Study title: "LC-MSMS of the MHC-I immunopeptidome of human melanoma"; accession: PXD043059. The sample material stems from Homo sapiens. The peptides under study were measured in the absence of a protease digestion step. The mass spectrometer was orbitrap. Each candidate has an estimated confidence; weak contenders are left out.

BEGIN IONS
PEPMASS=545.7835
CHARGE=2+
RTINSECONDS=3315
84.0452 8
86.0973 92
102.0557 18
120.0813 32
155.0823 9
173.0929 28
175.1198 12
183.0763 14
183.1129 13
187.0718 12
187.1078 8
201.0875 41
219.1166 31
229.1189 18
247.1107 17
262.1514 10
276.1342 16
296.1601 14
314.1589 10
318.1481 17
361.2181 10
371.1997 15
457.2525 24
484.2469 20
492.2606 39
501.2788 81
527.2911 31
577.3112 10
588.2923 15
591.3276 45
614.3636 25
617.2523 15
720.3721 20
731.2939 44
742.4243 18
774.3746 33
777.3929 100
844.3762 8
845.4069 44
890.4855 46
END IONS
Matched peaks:
* 84.0452 = imm(E-H2O)
* 86.0973 = imm(L/I)
* 102.0557 = a1
* 173.0929 = a2
* 175.1198 = y1
* 183.0763 = b2-H2O
* 187.0718 = internal-GE
* 187.1078 = internal-VS
* 201.0875 = b2
* 229.1189 = internal-EV
* 262.1514 = y2
* 296.1601 = b3-H2O
* 361.2181 = y3
* 492.2606 = y4
* 591.3276 = y5
* 720.3721 = y6
* 777.3929 = y7
* 890.4855 = y8
Rank 1: EALGEVMVSR
Confidence: high, 99%
Modified residues: none; Precursor mass error: +3.3 ppm; Intensity explained: 50%; Backbone bonds with an ion: 8 of 9; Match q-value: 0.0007; Protein match: ATP-binding cassette sub-family F member 1 (ABCF1, Q8NE71); Position in protein: 833-842; Measured neutral mass: 1089.552 Da
Apparently also in the isolation window: M(ox)VAWMPQGR/2 at m/z 546.26, with b2 247.1107, b3 318.1481, y4 457.2525, y5 588.2923, y6 774.3746, y7 845.4069